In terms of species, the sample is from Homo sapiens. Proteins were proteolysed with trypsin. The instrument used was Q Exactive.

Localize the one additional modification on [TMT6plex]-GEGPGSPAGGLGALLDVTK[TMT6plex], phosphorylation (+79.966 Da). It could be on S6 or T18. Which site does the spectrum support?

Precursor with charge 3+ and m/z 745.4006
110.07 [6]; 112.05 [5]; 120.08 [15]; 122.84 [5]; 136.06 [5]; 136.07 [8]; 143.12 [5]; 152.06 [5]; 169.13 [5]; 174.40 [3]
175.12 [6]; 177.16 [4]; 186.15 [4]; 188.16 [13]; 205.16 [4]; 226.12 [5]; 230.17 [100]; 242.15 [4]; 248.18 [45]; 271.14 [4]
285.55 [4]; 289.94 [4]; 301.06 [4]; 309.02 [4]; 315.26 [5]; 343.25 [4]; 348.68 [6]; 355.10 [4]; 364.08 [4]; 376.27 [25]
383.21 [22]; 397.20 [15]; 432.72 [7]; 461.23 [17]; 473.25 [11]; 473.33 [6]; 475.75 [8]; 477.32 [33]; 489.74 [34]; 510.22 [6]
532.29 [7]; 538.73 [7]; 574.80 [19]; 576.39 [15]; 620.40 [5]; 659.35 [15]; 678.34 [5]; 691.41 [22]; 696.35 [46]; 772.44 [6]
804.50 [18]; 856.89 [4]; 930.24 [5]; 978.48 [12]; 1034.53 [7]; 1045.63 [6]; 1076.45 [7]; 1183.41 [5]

The modification is located at S6, i.e. [TMT6plex]-GEGPGS[Phospho]PAGGLGALLDVTK[TMT6plex]. Localization to S6 is in line with y2 at 477.32, y4 at 691.41 and y5 at 804.50; localization to T18 is not.

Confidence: 99%
Marked peaks: whole tag at 230.17, b6-H3PO4 at 696.35, y2 at 477.32, y1 at 376.27, y4 at 691.41, y5 at 804.50, y3 at 576.39, b10-H3PO4 at 978.48, b3 at 473.25, b10 at 1076.45, y8 at 1045.63, PAG internal at 226.12, LGA internal at 242.15